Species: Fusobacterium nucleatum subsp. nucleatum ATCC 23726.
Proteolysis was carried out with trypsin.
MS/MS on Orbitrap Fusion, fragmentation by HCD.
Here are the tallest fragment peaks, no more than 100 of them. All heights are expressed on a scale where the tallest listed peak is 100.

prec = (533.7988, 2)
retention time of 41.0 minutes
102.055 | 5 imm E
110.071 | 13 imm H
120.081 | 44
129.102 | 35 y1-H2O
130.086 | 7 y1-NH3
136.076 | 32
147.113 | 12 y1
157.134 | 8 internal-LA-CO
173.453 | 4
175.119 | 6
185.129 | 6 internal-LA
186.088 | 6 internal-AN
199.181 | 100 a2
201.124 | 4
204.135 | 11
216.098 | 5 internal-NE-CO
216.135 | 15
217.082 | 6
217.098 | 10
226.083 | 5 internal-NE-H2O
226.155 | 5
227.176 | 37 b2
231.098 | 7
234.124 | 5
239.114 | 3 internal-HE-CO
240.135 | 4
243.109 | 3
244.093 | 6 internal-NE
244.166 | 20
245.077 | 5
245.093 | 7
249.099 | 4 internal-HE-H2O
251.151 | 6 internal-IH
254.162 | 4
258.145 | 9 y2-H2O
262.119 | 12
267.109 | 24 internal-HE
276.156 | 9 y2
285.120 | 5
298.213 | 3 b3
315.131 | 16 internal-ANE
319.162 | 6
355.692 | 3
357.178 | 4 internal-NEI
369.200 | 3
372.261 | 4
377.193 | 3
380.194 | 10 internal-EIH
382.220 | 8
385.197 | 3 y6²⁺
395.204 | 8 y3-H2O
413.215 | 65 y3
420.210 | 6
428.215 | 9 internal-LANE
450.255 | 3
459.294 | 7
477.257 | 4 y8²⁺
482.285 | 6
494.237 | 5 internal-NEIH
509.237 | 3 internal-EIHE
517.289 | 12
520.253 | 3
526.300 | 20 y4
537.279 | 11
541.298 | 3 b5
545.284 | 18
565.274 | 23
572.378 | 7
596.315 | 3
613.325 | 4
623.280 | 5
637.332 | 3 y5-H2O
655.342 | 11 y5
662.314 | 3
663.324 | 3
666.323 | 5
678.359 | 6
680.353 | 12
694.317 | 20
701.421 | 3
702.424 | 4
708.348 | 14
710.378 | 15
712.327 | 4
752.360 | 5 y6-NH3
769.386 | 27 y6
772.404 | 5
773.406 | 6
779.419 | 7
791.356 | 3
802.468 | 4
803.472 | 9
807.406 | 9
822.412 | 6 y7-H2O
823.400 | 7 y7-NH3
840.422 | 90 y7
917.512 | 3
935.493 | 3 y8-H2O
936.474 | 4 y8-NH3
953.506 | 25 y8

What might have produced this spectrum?
1. ILANEIHEK - 0.99
Another precursor seems to contribute: RPQYYVENQTDGK (3+), giving y2 at 204.135, b2 at 254.162, y3 at 319.162, b3 at 382.220, y4 at 420.210, b4 at 545.284, y6 at 662.314, b5 at 708.348, y7 at 791.356